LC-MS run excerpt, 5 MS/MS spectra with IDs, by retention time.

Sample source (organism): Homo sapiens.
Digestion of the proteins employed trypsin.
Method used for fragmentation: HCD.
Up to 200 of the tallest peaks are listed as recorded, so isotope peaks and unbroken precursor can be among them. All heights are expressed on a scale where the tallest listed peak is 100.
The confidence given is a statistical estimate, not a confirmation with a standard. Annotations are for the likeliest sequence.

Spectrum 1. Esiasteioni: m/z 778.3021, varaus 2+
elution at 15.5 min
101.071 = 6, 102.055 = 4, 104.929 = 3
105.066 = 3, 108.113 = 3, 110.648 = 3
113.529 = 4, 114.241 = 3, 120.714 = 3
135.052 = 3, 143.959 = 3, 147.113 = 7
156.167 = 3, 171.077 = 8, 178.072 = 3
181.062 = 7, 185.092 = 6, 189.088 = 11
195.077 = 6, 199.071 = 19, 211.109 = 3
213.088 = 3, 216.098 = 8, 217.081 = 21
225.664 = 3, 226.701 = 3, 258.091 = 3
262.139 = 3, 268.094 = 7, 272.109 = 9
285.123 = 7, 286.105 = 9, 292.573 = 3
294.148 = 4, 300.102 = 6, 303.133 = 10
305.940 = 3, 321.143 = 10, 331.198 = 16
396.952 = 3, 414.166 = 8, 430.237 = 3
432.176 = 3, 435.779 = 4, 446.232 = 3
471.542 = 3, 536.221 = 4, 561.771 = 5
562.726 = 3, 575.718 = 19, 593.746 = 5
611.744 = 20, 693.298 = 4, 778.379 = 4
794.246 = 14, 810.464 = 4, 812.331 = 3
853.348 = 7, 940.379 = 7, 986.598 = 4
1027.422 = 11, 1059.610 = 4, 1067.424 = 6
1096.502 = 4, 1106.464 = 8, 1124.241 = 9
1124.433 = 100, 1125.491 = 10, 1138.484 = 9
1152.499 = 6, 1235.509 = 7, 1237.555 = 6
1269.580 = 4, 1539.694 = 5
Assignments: 147.11 y1+ +K, 331.20 y3+ +PS, 446.23 y4+ +D, 693.30 y6+ +C[+57.0215]S, 1124.43 y10+, 562.73 y10++, 217.08 b2+ +[+42.0106]-SS, 432.18 b4+ +SQ, 199.07 b2-H2O+, 286.11 b3-H2O+, 414.17 b4-H2O+, 102.06 a1+, 189.09 a2+, 285.12 SSQ-H2O internal, 303.13 SSQ internal, 101.07 imm Q
Leading candidate: [+42.0106]-SSSQPSSC[+57.0215]C[+57.0215]SDPSK, probability 0.90

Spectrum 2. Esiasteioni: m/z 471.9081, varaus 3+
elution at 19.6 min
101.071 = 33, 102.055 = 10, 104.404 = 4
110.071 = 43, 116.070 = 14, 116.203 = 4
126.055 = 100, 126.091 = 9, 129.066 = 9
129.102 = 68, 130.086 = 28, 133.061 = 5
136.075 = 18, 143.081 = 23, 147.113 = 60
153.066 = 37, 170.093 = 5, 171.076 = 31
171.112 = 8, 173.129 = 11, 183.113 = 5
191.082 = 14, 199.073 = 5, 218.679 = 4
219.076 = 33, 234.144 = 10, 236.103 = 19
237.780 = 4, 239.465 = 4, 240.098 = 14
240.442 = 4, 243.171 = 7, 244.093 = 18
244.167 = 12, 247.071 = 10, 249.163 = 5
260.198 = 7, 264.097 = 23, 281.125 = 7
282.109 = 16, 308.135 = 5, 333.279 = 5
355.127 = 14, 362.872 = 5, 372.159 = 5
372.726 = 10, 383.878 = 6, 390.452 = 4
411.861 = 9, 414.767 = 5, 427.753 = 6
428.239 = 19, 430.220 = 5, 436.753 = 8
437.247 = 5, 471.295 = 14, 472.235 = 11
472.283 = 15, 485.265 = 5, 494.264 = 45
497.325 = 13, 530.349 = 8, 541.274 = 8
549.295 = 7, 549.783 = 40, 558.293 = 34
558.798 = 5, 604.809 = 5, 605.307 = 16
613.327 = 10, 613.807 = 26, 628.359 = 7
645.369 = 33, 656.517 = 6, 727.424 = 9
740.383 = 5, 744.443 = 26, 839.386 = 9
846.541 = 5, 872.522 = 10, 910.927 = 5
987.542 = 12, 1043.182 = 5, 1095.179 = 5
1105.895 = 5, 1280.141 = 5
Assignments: 147.11 y1+ +K, 260.20 y2+ +I, 530.35 y4+ +RN, 645.37 y5+ +D, 744.44 y6+ +V, 372.73 y6++, 436.75 y7++ +Q, 987.54 y8+ +D, 494.26 y8++, 558.29 y9++ +Q, 171.08 b1+ +[+42.0106]-Q, 129.10 y1-H2O+, 130.09 y1-NH3+, 243.17 y2-NH3+, 727.42 y6-NH3+, 427.75 y7-H2O++, 428.24 y7-NH3++, 485.27 y8-H2O++, 549.30 y9-H2O++, 549.78 y9-NH3++, 613.33 y10-H2O++, 613.81 y10-NH3++, 281.13 b2-H2O+, 282.11 b2-NH3+, 143.08 a1+, 101.07 imm Q, 558.80 y9++ isotope
Leading candidate: [+42.0106]-QQQDQVDRNIK, probability 0.99

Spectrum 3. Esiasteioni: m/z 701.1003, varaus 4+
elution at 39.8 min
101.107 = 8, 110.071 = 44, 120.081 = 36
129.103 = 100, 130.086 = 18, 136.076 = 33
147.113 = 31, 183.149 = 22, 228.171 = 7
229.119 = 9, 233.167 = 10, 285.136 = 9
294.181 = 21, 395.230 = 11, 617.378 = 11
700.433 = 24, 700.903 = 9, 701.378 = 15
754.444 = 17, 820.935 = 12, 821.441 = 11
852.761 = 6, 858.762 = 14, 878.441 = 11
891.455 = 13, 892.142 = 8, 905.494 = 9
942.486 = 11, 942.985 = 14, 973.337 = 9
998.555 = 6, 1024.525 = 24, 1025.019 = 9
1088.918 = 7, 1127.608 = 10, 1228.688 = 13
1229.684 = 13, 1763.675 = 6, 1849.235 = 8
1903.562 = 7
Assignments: 147.11 y1+ +K, 294.18 y2+ +F, 395.23 y3+ +T, 998.56 y8+, 1127.61 y9+ +E, 878.44 y15++, 891.46 y22+++, 228.17 b2+ +KV, 617.38 b5+ +ELF, 129.10 y1-H2O+, 130.09 y1-NH3+, 101.11 a1+, 110.07 imm H, 120.08 imm F, 136.08 imm Y
Leading candidate: KVELFHYQDGAFHTEYNRAVTFK as its M+1 isotope, probability 0.85; else KVELFHYQ[+0.9840]DGAFHTEYNRAVTFK, probability 0.05

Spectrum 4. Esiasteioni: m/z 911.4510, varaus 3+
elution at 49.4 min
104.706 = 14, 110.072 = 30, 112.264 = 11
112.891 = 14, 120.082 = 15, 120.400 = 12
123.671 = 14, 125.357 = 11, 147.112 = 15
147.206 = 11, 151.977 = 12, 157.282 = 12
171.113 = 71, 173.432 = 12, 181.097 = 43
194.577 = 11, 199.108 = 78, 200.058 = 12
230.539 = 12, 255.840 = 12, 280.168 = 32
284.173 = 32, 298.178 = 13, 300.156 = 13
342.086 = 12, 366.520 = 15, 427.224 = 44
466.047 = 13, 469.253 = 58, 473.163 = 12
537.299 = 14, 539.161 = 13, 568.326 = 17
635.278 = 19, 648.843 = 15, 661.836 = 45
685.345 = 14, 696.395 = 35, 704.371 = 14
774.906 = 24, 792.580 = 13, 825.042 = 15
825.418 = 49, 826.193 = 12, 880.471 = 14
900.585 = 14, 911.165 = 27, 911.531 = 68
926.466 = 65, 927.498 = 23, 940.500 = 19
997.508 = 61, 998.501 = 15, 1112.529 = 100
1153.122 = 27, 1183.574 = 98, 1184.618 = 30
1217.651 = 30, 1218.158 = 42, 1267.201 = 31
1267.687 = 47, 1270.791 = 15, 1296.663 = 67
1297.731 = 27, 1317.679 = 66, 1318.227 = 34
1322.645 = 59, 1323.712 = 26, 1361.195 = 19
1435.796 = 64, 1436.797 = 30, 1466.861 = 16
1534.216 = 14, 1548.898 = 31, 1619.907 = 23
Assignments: 147.11 y1+ +K, 284.17 y2+ +H, 469.25 y4+ +GQ, 568.33 y5+ +V, 825.42 y7+ +EQ, 926.47 y8+ +T, 997.51 y9+ +A, 1112.53 y10+ +D, 1183.57 y11+ +A, 1296.66 y12+ +L, 648.84 y12++, 1317.68 y23++, 199.11 b2+ +PT, 298.18 b3+ +V, 427.22 b4+ +E, 1322.65 b11+, 661.84 b11++, 774.91 b13++ +IL, 181.10 b2-H2O+, 280.17 b3-H2O+, 171.11 a2+, 300.16 LAD internal, 110.07 imm H
Leading candidate: PTVEELYRNYGILADATEQVGQHK as its M+1 isotope, probability 0.90

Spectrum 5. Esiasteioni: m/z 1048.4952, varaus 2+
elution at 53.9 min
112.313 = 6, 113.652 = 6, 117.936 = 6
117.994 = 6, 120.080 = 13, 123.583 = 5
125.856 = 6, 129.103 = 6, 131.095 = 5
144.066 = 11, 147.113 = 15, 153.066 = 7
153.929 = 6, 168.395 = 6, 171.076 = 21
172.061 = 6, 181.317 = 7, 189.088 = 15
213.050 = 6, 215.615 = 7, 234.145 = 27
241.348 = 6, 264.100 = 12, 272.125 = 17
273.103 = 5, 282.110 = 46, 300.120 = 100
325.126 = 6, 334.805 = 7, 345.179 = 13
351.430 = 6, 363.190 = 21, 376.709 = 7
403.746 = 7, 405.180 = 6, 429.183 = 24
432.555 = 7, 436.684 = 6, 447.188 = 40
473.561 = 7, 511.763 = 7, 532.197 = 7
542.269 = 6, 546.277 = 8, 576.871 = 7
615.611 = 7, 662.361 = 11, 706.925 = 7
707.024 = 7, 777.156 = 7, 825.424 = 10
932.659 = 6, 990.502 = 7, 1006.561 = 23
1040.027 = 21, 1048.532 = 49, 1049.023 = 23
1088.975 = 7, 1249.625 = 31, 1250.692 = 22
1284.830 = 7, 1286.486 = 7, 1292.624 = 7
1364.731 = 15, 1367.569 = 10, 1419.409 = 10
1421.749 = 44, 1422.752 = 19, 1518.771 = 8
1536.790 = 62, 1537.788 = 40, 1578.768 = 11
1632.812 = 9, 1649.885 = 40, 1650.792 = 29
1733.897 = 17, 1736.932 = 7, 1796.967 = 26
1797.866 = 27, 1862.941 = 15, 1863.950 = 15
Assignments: 147.11 y1+ +K, 234.15 y2+ +S, 363.19 y3+ +E, 662.36 y5+ +WI, 1249.63 y10+, 172.06 b1+ +[+42.0106]-E, 300.12 b2+ +Q, 447.19 b3+ +F, 129.10 y1-H2O+, 345.18 y3-H2O+, 282.11 b2-H2O+, 429.18 b3-H2O+, 542.27 b4-H2O+, 144.07 a1+, 272.13 a2+, 120.08 imm F
Leading candidate: [+42.0106]-EQFLDGDGWTSRWIESK, probability 0.99